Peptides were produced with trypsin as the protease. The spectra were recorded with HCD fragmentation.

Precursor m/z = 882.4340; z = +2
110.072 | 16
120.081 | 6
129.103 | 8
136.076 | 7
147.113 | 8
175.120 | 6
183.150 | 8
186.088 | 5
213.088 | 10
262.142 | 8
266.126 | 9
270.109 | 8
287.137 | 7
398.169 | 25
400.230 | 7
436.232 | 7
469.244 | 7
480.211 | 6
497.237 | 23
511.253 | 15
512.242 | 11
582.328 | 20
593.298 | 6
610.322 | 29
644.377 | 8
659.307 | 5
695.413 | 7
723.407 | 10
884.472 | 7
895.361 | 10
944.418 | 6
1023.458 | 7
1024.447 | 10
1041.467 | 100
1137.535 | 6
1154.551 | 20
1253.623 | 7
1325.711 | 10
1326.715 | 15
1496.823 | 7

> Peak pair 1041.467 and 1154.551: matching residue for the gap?
The difference is 113.084, which corresponds to leucine or isoleucine (L/I), residue mass 113.084.

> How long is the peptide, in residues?
Its length is 16 residues.

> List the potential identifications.
LPDGQVIPGNNFSYDK 99%

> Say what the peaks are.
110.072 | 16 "?"
120.081 | 6 "F immonium"
129.103 | 8 "y1-H2O+"
136.076 | 7 "Y immonium"
147.113 | 8 "y1+"
175.120 | 6 "?"
183.150 | 8 "a2+"
186.088 | 5 "int GQ"
213.088 | 10 "int PD"
262.142 | 8 "y2+"
266.126 | 9 "?"
270.109 | 8 "int PDG"
287.137 | 7 "?"
398.169 | 25 "int PDGQ"
400.230 | 7 "?"
436.232 | 7 "?"
469.244 | 7 "?"
480.211 | 6 "?"
497.237 | 23 "int PDGQV"
511.253 | 15 "b5+"
512.242 | 11 "y4+"
582.328 | 20 "a6+"
593.298 | 6 "b6-NH3+"
610.322 | 29 "b6+"
644.377 | 8 "?"
659.307 | 5 "y5+"
695.413 | 7 "a7+"
723.407 | 10 "b7+"
884.472 | 7 "?"
895.361 | 10 "?"
944.418 | 6 "y8+"
1023.458 | 7 "y9-H2O+"
1024.447 | 10 "y9-NH3+"
1041.467 | 100 "y9+"
1137.535 | 6 "y10-NH3+"
1154.551 | 20 "y10+"
1253.623 | 7 "y11+"
1325.711 | 10 "?"
1326.715 | 15 "?"
1496.823 | 7 "?"